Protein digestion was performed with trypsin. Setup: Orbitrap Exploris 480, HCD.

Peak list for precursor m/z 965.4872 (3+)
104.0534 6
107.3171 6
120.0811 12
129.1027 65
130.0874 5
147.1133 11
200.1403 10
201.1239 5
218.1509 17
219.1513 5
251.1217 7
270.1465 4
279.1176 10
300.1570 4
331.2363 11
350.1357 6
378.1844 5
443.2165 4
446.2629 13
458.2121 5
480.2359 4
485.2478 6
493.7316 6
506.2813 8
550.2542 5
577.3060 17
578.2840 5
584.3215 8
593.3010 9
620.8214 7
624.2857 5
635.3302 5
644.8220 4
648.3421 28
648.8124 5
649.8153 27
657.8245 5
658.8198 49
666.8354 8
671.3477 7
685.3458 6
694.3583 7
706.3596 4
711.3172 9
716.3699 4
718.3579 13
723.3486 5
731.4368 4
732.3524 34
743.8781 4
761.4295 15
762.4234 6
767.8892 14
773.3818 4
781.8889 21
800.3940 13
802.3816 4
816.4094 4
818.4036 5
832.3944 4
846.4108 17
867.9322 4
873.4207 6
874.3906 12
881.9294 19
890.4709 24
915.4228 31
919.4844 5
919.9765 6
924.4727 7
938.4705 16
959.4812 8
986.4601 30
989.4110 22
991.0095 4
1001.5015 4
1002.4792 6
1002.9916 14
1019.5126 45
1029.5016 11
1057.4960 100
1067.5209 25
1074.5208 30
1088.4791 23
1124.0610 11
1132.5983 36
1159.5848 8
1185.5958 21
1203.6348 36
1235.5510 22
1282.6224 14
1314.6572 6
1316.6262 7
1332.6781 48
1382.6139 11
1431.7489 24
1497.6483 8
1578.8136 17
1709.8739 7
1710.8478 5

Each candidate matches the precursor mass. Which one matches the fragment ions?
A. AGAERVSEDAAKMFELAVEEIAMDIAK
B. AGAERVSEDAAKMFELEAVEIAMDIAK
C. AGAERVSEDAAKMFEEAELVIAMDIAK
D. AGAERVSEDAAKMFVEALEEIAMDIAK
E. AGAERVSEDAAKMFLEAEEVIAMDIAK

The answer is AGAERVSEDAAKMFVEALEEIAMDIAK, option D. Count the b and y ions that match: 34 for A, 32 for B, 30 for C, 41 for D and 30 for E.

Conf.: confident
Peak annotations: y1 (147.1133); y2 (218.1509); y3 (331.2363); y4 (446.2629); y5 (577.3060); y6 (648.3421); y7 (761.4295); y8 (890.4709); y9 (1019.5126); y10 (1132.5983); y11 (1203.6348); y12 (1332.6781); y12++ (666.8354); y13 (1431.7489); y13++ (716.3699); y14 (1578.8136); y15 (1709.8739); y16++ (919.4844); b5 (485.2478); b6 (584.3215); b7 (671.3477); b8 (800.3940); b9 (915.4228); b9++ (458.2121); b10 (986.4601); b10++ (493.7316); b11 (1057.4960); b12 (1185.5958); b12++ (593.3010); b13 (1316.6262); b13++ (658.8198); b14++ (732.3524); b15++ (781.8889); b16++ (846.4108); b17++ (881.9294); b18++ (938.4705); b19++ (1002.9916); b20++ (1067.5209); b21++ (1124.0610); b22++ (1159.5848); b24++ (1282.6224); y1-H2O (129.1027); y1-NH3 (130.0874); y2-H2O (200.1403); y2-NH3 (201.1239); y9-H2O (1001.5015); y9-NH3 (1002.4792); y12-H2O (1314.6572); b13-H2O++ (649.8153); b14-H2O++ (723.3486); b15-NH3++ (773.3818); b17-NH3++ (873.4207); a11 (1029.5016); precursor-H2O+++ (959.4812); int. MF-CO (251.1217); int. MF (279.1176); int. VEA (300.1570); int. MFV (378.1844); int. EALE (443.2165); int. KMFV (506.2813); immonium M (104.0534); immonium F (120.0811)
Probable co-eluting peptide: ISSFDFFVDYSGSMAMK (2+, m/z 966.44): y4 (480.2359); b5 (550.2542); y6 (624.2857); y7 (711.3172); y9 (989.4110); y10 (1088.4791); y11 (1235.5510); y12 (1382.6139); y13 (1497.6483)